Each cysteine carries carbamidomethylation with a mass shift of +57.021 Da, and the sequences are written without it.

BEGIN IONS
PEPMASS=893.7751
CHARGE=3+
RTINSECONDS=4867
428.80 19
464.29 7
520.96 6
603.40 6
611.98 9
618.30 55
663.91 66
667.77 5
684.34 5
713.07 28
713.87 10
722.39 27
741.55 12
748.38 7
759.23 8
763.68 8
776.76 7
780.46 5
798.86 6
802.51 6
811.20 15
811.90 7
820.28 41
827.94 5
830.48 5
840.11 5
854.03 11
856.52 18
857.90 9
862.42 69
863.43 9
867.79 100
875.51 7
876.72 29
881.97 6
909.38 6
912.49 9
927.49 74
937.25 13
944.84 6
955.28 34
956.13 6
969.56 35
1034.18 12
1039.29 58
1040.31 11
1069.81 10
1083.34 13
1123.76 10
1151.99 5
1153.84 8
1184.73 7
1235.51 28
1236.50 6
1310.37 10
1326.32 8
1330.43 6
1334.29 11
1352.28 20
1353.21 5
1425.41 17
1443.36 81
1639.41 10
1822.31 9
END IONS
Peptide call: GGGGGGGIGGN[Deamidated]GGGGINLGGAGSLPGGLGLGDGGK
Posterior probability: 70%
Measured neutral mass: 2678.303 Da
Interpreted peaks: 428.80 (b13^2), 464.29 (y11^2), 520.96 (y12^2), 603.40 (y7), 684.34 (b19^2), 713.07 (b20^2), 748.38 (b21^2), 776.76 (b22^2), 798.86 (y19^2), 811.20 (b23-H2O^2), 820.28 (b23^2), 830.48 (y10), 856.52 (b13), 867.79 (b24-H2O^2), 876.72 (b24^2), 909.38 (y11-H2O), 912.49 (y22^2), 927.49 (y11), 944.84 (b26-H2O^2), 969.56 (y24^2), 1039.29 (b28^2), 1083.34 (b16), 1123.76 (b30^2), 1184.73 (y14), 1310.37 (b18)

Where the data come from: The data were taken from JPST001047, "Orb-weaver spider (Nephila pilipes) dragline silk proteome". Sampled organism(s): Nephila pilipes. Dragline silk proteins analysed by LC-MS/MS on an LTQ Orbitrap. Recorded for this sample: material: dragline silk. Proteins were cut into peptides with trypsin. Measured on LTQ Orbitrap. MS2 resolution: low (0.5 m/z tolerance).